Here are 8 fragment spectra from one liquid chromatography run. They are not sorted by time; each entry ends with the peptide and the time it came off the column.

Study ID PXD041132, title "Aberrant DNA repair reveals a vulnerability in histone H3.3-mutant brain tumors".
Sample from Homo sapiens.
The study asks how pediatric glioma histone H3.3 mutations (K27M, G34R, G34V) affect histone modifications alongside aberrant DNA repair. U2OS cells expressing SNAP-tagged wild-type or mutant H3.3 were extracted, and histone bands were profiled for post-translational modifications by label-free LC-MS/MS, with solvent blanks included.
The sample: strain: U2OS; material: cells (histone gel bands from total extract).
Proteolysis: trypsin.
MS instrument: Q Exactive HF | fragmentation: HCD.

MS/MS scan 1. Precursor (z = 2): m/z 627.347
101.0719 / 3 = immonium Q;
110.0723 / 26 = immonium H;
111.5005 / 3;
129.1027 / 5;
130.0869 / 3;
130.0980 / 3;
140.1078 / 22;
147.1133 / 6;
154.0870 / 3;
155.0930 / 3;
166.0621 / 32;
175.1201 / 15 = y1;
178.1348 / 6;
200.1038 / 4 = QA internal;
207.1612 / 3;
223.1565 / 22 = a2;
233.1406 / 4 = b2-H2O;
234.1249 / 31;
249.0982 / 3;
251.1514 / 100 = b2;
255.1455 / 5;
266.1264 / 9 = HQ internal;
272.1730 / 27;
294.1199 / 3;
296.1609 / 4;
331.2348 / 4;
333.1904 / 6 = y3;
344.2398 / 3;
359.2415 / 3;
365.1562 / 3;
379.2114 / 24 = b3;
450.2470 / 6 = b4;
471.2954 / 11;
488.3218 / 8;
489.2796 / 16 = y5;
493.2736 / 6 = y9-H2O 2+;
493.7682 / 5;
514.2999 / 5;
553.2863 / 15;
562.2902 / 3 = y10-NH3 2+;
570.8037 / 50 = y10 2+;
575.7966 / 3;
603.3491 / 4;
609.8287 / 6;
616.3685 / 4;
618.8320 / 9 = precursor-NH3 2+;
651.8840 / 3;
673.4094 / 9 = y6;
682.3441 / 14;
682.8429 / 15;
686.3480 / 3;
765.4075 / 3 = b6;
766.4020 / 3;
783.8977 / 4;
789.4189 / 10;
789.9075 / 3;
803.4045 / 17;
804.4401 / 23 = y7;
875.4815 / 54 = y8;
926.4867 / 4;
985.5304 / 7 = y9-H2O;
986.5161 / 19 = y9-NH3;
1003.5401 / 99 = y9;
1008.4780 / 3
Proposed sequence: LHQAMK[+56.0262]GVGTR - probable
tR = 36.1 min

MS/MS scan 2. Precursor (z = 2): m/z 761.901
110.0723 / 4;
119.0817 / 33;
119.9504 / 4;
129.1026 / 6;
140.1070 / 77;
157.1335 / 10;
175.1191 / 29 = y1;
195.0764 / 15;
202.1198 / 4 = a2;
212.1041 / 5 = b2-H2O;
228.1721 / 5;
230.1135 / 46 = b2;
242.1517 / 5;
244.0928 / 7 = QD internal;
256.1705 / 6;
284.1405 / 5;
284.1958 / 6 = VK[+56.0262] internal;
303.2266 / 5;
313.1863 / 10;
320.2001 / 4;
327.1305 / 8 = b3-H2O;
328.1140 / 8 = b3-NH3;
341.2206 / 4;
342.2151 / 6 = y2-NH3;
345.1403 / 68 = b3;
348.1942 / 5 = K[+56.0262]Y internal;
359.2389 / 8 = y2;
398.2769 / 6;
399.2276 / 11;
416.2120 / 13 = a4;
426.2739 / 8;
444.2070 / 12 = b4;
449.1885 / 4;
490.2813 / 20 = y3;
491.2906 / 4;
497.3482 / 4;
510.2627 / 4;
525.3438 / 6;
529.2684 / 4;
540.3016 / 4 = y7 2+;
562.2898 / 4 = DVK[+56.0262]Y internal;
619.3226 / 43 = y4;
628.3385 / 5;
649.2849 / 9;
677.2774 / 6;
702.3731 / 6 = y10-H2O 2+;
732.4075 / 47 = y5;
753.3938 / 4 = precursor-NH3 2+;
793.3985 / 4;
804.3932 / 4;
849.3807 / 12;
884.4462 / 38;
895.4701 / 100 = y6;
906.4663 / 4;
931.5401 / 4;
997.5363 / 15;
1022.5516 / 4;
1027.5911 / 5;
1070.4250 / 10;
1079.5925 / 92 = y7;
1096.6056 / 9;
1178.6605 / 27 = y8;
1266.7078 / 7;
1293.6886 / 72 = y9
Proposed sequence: TQDVK[+56.0262]YIEMK[+56.0262]R - probable
tR = 52.2 min

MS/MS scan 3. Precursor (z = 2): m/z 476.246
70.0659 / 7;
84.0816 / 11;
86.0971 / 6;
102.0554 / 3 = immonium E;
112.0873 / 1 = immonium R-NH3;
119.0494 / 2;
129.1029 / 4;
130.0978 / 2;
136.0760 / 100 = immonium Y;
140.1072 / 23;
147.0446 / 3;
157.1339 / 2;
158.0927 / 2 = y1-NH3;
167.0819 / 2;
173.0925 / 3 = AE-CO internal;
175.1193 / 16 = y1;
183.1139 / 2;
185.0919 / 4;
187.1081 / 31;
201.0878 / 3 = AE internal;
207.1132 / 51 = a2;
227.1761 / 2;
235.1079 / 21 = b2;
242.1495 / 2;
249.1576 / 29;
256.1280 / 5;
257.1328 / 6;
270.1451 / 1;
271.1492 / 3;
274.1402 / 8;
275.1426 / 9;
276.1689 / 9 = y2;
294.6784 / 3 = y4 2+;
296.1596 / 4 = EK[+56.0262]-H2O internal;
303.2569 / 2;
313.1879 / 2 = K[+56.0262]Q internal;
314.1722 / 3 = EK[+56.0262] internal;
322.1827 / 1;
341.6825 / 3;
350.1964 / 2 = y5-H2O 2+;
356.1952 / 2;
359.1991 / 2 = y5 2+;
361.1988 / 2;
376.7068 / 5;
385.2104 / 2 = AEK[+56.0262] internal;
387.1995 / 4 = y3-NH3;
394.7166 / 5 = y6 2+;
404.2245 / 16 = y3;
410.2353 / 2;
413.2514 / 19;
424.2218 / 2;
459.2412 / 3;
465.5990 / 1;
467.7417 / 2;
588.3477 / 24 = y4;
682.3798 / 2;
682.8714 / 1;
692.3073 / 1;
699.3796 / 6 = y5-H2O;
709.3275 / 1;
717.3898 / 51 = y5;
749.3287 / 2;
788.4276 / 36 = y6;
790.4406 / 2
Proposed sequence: YAEK[+56.0262]QTR - probable
tR = 28.5 min

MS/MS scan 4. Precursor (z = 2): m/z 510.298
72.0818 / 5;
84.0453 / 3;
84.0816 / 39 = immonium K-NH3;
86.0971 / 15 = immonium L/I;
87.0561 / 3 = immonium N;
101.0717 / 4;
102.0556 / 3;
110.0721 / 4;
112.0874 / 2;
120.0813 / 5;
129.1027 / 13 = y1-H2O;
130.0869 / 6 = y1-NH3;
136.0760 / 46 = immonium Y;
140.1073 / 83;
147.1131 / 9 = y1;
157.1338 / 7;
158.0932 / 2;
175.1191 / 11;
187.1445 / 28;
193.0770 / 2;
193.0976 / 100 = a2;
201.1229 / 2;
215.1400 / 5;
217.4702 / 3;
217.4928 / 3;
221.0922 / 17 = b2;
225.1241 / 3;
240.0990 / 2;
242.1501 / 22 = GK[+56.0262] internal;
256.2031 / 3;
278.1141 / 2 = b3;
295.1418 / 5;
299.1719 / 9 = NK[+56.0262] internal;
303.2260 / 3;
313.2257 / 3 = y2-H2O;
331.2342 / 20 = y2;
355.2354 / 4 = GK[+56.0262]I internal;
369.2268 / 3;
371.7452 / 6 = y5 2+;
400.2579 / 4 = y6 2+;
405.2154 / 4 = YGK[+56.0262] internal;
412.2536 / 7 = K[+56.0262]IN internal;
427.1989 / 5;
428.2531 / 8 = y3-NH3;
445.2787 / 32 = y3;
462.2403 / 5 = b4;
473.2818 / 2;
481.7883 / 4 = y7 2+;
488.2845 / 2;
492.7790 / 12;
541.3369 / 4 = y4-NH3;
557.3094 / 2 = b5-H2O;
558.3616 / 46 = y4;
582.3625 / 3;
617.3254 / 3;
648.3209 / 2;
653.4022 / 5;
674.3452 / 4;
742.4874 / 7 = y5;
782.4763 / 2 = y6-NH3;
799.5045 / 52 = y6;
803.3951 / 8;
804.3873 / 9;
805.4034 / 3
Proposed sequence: GYGK[+56.0262]INK[+56.0262]K - probable
tR = 40.7 min

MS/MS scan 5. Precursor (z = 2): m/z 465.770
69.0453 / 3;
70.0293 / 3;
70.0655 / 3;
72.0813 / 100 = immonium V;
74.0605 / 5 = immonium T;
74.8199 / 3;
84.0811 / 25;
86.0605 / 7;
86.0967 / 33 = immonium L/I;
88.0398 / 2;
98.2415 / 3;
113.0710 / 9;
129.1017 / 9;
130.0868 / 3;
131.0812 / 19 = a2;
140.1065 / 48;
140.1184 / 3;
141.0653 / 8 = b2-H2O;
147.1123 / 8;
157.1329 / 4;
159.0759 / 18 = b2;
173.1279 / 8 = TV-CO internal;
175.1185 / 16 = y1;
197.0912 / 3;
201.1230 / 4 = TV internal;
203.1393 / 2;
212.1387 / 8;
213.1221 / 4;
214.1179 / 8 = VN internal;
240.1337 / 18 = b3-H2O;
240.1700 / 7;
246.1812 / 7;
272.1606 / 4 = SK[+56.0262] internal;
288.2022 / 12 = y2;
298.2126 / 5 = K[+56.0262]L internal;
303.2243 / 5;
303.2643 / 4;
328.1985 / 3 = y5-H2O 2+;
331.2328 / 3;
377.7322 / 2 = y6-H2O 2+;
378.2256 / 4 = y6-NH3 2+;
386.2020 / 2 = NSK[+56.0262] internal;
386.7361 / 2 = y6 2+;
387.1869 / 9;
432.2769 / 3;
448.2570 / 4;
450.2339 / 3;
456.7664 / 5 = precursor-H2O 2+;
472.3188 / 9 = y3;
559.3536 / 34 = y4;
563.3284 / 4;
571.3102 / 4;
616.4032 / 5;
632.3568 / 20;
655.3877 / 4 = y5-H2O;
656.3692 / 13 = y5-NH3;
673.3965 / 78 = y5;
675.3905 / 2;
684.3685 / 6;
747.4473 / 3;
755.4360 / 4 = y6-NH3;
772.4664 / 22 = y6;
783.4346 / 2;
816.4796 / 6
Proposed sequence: GTVNSK[+56.0262]LR - probable
tR = 36.8 min

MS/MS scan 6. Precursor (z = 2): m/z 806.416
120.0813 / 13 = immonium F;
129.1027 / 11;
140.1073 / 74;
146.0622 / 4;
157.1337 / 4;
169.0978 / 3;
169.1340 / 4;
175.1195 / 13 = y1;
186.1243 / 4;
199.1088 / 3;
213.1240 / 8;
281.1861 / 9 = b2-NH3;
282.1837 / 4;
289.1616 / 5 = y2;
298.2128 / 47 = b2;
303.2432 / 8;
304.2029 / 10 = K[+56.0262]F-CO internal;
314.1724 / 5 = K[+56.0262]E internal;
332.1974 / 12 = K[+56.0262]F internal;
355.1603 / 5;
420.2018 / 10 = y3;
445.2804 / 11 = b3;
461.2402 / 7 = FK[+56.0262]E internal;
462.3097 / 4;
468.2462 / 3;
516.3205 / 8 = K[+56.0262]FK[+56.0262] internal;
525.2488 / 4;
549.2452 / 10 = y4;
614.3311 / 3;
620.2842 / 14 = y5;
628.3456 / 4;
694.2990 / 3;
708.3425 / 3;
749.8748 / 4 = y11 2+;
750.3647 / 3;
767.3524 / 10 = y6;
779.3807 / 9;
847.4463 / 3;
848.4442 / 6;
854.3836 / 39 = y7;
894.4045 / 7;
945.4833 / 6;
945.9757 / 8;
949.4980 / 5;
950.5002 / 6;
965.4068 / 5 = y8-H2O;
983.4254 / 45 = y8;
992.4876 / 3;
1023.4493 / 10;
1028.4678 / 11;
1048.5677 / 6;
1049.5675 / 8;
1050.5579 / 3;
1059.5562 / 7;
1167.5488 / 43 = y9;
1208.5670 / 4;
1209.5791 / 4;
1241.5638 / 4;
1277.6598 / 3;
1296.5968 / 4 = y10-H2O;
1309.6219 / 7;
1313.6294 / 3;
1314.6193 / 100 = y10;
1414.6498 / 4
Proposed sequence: IK[+56.0262]FK[+56.0262]ESFAEMNR - probable
tR = 58.1 min

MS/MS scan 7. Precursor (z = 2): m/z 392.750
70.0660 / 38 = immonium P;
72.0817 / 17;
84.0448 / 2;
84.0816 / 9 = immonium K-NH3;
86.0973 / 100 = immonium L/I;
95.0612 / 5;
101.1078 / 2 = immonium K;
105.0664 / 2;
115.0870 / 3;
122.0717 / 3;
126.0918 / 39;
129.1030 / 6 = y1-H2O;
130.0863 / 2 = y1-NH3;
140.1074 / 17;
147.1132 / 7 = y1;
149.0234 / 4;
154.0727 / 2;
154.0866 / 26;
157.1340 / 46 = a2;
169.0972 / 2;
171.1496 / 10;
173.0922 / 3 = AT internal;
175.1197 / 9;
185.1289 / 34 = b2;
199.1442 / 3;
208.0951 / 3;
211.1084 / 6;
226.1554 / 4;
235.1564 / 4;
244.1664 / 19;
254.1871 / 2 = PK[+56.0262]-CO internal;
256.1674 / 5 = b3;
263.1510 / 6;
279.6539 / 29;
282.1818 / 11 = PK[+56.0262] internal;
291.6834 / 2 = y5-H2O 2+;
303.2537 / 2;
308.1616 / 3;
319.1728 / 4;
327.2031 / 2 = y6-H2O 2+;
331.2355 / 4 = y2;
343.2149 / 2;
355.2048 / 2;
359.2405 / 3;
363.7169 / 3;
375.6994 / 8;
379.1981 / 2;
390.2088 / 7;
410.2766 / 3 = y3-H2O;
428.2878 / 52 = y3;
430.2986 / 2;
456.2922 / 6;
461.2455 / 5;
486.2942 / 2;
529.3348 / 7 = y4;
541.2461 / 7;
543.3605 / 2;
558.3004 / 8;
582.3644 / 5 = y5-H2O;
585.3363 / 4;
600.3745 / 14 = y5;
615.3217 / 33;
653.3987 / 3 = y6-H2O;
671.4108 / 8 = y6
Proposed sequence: LAATPK[+56.0262]K - probable
tR = 31.4 min

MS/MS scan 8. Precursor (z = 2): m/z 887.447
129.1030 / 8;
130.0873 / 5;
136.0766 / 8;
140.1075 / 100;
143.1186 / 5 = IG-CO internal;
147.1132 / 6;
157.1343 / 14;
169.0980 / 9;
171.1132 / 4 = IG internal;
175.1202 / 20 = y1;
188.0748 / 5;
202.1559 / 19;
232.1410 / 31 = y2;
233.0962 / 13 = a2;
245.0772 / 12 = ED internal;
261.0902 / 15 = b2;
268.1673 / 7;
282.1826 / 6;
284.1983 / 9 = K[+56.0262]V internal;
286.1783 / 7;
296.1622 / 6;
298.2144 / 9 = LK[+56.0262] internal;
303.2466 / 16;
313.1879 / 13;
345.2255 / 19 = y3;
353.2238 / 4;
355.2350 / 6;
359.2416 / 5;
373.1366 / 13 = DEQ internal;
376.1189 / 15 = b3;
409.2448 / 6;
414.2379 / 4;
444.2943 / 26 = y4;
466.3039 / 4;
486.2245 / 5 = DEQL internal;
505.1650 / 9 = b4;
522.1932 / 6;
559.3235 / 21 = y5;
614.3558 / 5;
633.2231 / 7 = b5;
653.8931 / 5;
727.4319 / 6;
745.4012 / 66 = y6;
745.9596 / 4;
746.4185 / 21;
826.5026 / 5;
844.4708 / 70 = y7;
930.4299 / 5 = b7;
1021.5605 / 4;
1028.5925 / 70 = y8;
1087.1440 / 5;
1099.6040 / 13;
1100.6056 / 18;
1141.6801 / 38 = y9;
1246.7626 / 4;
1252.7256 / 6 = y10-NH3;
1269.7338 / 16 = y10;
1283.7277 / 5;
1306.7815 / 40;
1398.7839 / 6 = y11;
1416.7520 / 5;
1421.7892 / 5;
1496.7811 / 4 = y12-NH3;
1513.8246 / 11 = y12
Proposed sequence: MEDEQLK[+56.0262]VWDVIGR - probable
tR = 63.3 min